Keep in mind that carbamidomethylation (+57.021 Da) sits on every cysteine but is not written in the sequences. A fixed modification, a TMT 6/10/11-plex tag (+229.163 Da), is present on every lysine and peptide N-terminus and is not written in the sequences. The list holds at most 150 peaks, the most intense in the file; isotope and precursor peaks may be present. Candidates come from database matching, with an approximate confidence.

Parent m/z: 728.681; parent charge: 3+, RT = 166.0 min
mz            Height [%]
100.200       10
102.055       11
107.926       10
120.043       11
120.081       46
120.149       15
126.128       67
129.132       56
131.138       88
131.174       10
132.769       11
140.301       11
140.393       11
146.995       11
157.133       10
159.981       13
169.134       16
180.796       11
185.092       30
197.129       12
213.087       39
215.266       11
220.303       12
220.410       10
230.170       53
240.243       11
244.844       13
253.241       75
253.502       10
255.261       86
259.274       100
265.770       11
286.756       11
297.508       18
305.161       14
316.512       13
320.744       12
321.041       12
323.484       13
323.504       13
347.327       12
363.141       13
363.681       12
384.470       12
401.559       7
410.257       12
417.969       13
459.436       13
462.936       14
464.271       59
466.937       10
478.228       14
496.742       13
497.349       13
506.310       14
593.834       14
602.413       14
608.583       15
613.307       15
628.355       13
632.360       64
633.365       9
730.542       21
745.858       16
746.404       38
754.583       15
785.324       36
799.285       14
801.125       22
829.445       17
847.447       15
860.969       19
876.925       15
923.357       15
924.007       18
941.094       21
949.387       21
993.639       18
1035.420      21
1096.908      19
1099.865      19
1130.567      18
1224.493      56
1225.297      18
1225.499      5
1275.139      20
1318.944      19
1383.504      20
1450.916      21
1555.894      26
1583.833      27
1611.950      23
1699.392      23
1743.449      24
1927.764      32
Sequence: AYPANTIFEYESSCFR (90%)
Calculated mass: 2183.0196 Da
Cleavages seen: 6 of 15
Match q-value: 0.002
Source protein: Uncharacterized protein (MGAL_10B054671, A0A8B6E647)
Residues: 2077-2092
Species: Mytilus galloprovincialis
Explained peaks: 131.138 [reporter], 126.128 [reporter], 632.360 [b4], 464.271 [b2], 1224.493 [y9], 129.132 [reporter], 230.170 [cleaved tag], 120.081 [immonium F], 746.404 [b5], 785.324 [y6], 829.445 [b6-H2O], 847.447 [b6], 305.161 [y2-NH3], 102.055 [immonium E], 633.365 [b4 M+1], 1225.499 [y9 M+1]

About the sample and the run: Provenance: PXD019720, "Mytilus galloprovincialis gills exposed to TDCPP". The biological material was derived from Mytilus galloprovincialis. The digestion used trypsin. Instrument used: LTQ Orbitrap Elite.